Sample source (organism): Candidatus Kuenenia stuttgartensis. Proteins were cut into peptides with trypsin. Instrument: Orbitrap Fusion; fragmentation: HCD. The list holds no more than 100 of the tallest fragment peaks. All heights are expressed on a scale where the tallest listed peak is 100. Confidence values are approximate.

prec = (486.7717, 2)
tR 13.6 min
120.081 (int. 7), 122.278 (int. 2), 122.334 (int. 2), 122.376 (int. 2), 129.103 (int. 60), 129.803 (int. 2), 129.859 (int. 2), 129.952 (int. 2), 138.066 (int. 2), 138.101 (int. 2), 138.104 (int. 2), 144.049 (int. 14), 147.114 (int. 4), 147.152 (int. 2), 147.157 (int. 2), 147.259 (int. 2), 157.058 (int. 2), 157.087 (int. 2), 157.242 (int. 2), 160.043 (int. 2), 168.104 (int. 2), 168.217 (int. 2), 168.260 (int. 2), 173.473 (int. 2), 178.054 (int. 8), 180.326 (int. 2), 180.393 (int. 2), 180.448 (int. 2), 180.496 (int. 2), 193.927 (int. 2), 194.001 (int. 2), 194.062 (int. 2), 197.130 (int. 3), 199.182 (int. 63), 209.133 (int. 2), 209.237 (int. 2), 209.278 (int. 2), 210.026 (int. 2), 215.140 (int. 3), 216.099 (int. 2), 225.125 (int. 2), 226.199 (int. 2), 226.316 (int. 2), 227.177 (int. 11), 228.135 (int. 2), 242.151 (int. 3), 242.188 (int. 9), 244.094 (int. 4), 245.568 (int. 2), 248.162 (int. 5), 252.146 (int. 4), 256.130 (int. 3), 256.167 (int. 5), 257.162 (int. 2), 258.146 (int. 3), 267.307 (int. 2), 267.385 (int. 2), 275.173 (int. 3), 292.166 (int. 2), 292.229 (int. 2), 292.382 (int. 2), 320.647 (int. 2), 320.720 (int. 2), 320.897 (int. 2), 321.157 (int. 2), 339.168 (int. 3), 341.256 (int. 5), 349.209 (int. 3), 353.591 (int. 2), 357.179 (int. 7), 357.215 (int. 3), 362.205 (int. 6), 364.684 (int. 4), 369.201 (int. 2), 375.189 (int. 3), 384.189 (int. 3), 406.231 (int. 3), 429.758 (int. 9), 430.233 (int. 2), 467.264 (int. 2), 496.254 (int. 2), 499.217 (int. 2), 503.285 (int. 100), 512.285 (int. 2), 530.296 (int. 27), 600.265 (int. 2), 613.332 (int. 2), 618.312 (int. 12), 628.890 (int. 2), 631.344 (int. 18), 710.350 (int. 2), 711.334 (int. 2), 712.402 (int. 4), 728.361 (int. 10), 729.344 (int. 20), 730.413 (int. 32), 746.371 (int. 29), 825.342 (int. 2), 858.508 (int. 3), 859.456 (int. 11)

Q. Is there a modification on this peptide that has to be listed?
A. Modifications to report: none.

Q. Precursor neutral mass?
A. Using (m/z − 1.00728) × 2, the mass is 971.529 Da.

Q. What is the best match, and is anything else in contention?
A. IIQDPGTTK
Reliability: 0.99

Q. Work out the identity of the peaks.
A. y1-18 at 129.103; y1 at 147.114; a2 at 199.182; internal-QD-28 at 216.099; b2 at 227.177; internal-IQ at 242.151; internal-QD at 244.094; y2 at 248.162; y5^2+ at 252.146; internal-PGT at 256.130; y3 at 349.209; internal-IQD at 357.179; y7-18^2+ at 364.684; y4 at 406.231; y8^2+ at 430.233; y5 at 503.285; y6 at 618.312; y7-18 at 728.361; y7-17 at 729.344; y7 at 746.371; y8 at 859.456
Probable second peptide in the scan: IKVTPASQK, charge 2, m/z 486.30; its peaks: b2 at 242.188; y2 at 275.173; b3 at 341.256; y3 at 362.205; y5 at 530.296; y6 at 631.344; y7 at 730.413; y8 at 858.508